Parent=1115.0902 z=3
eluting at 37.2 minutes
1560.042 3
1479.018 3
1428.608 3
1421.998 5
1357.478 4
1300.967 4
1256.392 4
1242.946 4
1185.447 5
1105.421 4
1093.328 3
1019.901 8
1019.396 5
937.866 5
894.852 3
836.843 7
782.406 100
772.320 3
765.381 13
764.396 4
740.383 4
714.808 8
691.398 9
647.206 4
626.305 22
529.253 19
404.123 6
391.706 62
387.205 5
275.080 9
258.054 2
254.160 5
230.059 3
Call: LLC[Carbamidomethyl]NEDNDC[Carbamidomethyl]GDYSDEDNC[Carbamidomethyl]EQDPRPPC[Carbamidomethyl]R
Confidence: 0.99
Mass error: -2.0 ppm
Bond coverage: 13 of 26
Source protein: Complement component C9 (C9, Q3MHN2)
Position in protein: 115-141
Measured neutral mass: 3342.249 Da
Annotated peaks: y(4)+ 529.253; y(6)+ 782.406; y(6)++ 391.706; y(11)+ 1428.608; y(11)++ 714.808; y(12)++ 772.320; y(13)++ 836.843; y(15)++ 937.866; y(16)++ 1019.396; y(18)++ 1105.421; y(19)++ 1185.447; y(20)++ 1242.946; y(22)++ 1357.478; y(23)++ 1421.998; y(24)++ 1479.018; b(3)+ 387.205; y(6)-NH3+ 765.381; internal PR 254.160; internal C[Carbamidomethyl]N 275.080; internal C[Carbamidomethyl]NE 404.123; y(16)++ isotope 1019.901

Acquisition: This sample is of Bos taurus origin. Sample conditions: strain: TBL20 (BL20 infected with Theileria annulata Hissar); material: extracellular vesicles from culture supernatant; treatment: Theileria annulata infection; time: 12 hours conditioning; medium: RPMI with 20% EV-depleted fetal calf serum; extract: ultracentrifugation EV pellet, tryptic digest. Proteins were proteolysed with trypsin. Note that the instrument was Q Exactive.